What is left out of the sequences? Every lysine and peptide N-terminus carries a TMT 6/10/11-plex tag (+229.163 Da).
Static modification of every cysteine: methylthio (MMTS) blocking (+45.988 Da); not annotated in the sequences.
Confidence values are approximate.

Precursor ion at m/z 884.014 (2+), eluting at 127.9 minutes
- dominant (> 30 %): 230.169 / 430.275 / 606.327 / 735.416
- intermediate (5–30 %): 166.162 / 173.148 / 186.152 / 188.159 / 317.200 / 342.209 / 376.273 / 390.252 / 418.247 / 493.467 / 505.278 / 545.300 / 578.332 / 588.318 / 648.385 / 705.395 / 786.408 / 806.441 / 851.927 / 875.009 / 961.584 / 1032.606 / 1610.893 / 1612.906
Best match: STSTVTLLSGGSAK, probability 0.99
Chemical formula: C70[13C]8H137N17[15N]2O26
Explained intensity: 68%
Bond coverage: 9 of 13
Measured neutral mass: 1766.013 Da
What each peak is:
- 230.169: tag ion
- 317.200: b1
- 376.273: y1
- 390.252: a2
- 418.247: b2
- 505.278: b3
- 578.332: a4
- 588.318: b4-H2O
- 606.327: b4
- 648.385: y5
- 705.395: b5
- 735.416: y6
- 806.441: b6
- 875.009: prec-H2O++
- 961.584: y8
- 1032.606: b8

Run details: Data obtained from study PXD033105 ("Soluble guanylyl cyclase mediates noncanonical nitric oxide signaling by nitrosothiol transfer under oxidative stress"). Organisms in this study: Mus musculus and Rattus norvegicus. Digestion was done with trypsin. The instrument used was Q Exactive HF.